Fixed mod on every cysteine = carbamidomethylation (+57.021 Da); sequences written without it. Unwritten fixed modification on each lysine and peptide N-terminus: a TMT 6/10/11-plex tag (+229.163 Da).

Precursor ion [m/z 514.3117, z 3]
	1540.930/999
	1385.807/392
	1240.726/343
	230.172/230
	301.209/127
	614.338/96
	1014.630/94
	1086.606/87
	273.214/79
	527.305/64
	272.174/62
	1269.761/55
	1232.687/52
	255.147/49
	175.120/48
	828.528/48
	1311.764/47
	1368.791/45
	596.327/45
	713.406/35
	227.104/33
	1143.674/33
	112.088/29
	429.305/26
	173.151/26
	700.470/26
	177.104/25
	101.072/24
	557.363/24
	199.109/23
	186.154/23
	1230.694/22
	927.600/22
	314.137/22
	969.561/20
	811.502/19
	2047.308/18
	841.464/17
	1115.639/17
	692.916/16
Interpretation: APESVQAKPR [secure, 99%]
Molecular formula: C62[13C]8H119N17[15N]2O19; Precursor error: -0.4 ppm; Matched intensity: 75%; Observed mass: 1539.913 Da; Stretches of unproven order: A7-K8
Annotation: imm. Q at 101.072 | imm. R-NH3 at 112.088 | y1 at 175.120 | intact tag at 230.172 | y2-NH3 at 255.147 | y2 at 272.174 | a1 at 273.214 | b1 at 301.209 | internal PES at 314.137 | b3 at 527.305 | internal QAK at 557.363 | b4-H2O at 596.327 | b4 at 614.338 | y4 at 700.470 | b5 at 713.406 | y5-NH3 at 811.502 | y5 at 828.528 | b6 at 841.464 | y6 at 927.600 | y7 at 1014.630 | y8 at 1143.674 | y9 at 1240.726 | b8 at 1269.761 | precursor at 1540.930

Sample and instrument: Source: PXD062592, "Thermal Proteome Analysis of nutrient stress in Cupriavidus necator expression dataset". Biological source: Cupriavidus necator H16. The proteins underwent trypsin digestion. Measured on Q Exactive. Fragments with a clear isotope pattern were recalculated as singly charged ions.